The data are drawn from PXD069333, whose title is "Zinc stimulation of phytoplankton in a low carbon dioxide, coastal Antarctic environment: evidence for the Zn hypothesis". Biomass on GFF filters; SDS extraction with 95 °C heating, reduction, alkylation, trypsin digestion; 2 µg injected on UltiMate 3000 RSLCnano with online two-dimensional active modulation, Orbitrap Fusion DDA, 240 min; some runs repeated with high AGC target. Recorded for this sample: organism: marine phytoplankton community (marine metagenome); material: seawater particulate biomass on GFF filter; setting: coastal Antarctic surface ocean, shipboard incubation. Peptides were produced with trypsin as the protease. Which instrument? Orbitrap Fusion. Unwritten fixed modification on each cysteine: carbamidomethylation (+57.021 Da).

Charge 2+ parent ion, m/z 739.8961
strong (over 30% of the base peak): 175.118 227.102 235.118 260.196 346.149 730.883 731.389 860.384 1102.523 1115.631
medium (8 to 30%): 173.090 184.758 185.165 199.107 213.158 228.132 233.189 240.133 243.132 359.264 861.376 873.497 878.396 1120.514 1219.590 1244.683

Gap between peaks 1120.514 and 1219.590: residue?
Observed 99.076, residue mass 99.068, matched to valine (V).

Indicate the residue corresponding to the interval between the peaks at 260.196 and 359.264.
It works out to 99.068, which fits valine (V) (residue mass 99.068).

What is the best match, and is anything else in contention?
HPEIEASNLEVIK, 99%

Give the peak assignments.
- int VI-CO, 185.17
- int PE-CO, 199.11
- int VI, 213.16
- int PE, 227.10
- int NL, 228.13
- b2, 235.12
- int EI, 243.13
- y2, 260.20
- b3-H2O, 346.15
- y3, 359.26
- p-H2O^2+, 730.88
- p-NH3^2+, 731.39
- b8-H2O, 860.38
- b8-NH3, 861.38
- y8, 873.50
- b8, 878.40
- b10-H2O, 1102.52
- y10, 1115.63
- b10, 1120.51
- b11, 1219.59
- y11, 1244.68

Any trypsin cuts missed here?
No.